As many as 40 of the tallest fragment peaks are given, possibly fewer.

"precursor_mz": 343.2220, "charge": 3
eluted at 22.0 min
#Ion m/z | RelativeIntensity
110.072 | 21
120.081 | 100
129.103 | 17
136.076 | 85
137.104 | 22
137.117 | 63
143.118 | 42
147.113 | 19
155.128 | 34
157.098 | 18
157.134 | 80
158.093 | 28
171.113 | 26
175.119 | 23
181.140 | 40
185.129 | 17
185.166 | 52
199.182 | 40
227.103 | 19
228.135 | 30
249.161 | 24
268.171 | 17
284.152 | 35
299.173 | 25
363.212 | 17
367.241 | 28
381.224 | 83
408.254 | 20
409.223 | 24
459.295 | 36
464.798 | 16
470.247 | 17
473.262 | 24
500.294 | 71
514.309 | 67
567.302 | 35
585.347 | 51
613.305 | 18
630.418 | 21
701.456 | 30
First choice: VLNALK[Label:13C(6)15N(2)]PEK[Label:13C(6)15N(2)] 0.99
Formula: C34[13C]12H82N8[15N]4O13
Bonds covered: 6 of 8
Source protein: Monofunctional C1-tetrahydrofolate synthase, mitochondrial (MTHFD1L, Q6UB35)
Organism: Homo sapiens
Neutral mass: 1026.644 Da
Order not shown by the fragments: L5-K6, P7-E8
Ion assignments: y3 = 381.224, y1-H2O = 137.117, a2 = 185.166, y1 = 155.128, y6 = 701.456, y5 = 630.418, y7++ = 408.254, y3-H2O = 363.212, y8++ = 464.798

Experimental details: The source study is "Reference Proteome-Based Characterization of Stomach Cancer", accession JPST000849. The sample material stems from Homo sapiens. Sample details: strain: SNU-16; material: cells; health: stomach cancer; fraction: fraction 6. Digest: trypsin. Instrument: Q Exactive (fragmentation by HCD).